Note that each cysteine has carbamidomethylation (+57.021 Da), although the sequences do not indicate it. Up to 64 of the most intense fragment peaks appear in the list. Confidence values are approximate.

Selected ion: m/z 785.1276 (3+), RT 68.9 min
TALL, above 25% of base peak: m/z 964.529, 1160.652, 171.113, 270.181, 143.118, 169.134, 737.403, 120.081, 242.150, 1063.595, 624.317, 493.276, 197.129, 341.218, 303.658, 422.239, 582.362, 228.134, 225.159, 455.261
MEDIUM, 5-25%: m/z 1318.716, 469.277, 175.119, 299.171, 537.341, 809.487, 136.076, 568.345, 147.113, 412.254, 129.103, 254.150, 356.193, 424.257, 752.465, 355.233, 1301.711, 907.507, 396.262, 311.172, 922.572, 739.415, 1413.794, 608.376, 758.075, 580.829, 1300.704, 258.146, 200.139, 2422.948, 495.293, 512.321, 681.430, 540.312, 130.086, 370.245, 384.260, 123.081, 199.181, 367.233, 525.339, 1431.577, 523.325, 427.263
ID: GLVAGGIIGALLGTPVGGLLMAFQK (prob. 99%)
Mods: none | Formula: C109H185N27O28S | Precursor mass error: +0.3 ppm | Intensity explained: 77% | Bond coverage: 18 of 24 | From protein: Complex I assembly factor TIMMDC1, mitochondrial (TIMMDC1, Q9NPL8) | Protein positions: 187-211 | Taxon: Homo sapiens
Fragment assignments: 964.529 y9+; 1160.652 y11+; 171.113 b2+; 270.181 b3+; 143.118 a2+; 169.134 internal PV-CO; 737.403 y6+; 120.081 Imm-F; 242.150 internal IGA; 1063.595 y10+; 624.317 y5+; 493.276 y4+; 197.129 internal PV; 341.218 b4+; 422.239 y3+; 228.134 internal VAG; 455.261 b6+; 1318.716 y13+; 299.171 internal AGGI; 537.341 internal PVGGLL; 809.487 b10+; 568.345 b7+; 147.113 y1+; 129.103 y1-H2O+; 254.150 internal PVG; 424.257 internal PVGGL; 355.233 internal IIGA; 1301.711 y13-H2O+ iso1; 907.507 y8+; 311.172 internal PVGG; 922.572 b11+; 1413.794 y14-H2O+; 580.829 y11++; 1300.704 y13-H2O+; 258.146 y2-NH3+; 681.430 b8+; 130.086 y1-NH3+; 427.263 a6+

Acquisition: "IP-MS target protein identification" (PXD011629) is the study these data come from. Sample details: material: SDS-PAGE gel band of immunoprecipitate; treatment: immunoprecipitation with monoclonal antibody; extract: antibody pull-down, in-gel digest. The sample was digested using trypsin. Precursor fragmentation: HCD.